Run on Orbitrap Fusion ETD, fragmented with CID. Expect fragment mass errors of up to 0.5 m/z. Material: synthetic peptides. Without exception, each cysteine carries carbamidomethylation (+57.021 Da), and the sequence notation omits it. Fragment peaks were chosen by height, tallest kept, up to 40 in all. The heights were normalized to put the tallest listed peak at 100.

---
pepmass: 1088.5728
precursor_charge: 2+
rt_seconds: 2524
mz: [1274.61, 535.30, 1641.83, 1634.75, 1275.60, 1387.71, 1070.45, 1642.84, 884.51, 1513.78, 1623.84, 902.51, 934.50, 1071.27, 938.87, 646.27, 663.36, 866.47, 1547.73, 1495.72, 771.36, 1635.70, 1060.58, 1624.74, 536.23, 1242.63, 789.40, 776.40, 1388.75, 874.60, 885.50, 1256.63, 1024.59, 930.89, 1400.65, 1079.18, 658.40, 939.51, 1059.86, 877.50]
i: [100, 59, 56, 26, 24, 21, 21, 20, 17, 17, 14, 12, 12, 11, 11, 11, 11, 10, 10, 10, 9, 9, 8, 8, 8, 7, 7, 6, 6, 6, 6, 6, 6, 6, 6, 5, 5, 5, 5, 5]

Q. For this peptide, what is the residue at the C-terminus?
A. The residue is lysine (K).

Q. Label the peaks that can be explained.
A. {"1274.61": "y11", "535.30": "y4", "1641.83": "b15", "1634.75": "y14", "1275.60": "y11 13C", "1387.71": "y12", "1642.84": "b15 13C", "884.51": "b8-H2O", "1513.78": "b14", "1623.84": "b15-H2O", "902.51": "b8", "934.50": "y8", "646.27": "y5-NH3", "663.36": "y5", "1547.73": "y13", "1495.72": "b14-H2O", "771.36": "b7-H2O", "1635.70": "y14 13C", "1624.74": "b15-H2O 13C", "536.23": "y4 13C", "1242.63": "b11", "789.40": "b7", "776.40": "y6", "1388.75": "y12 13C", "1256.63": "y11-H2O", "930.89": "y16++", "1400.65": "b13", "877.50": "y7"}

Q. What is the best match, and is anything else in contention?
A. TTIIISCLPNEGTLQPYQK - secure

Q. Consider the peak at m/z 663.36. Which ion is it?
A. The peak at m/z 663.36 is the ion y5, which here means the last 5 residues (QPYQK), charge 1+.

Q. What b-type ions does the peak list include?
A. b7, b8, b11, b13, b14 and b15.

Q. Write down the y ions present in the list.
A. y4, y5, y6, y7, y8, y11, y12, y13, y14 and y16.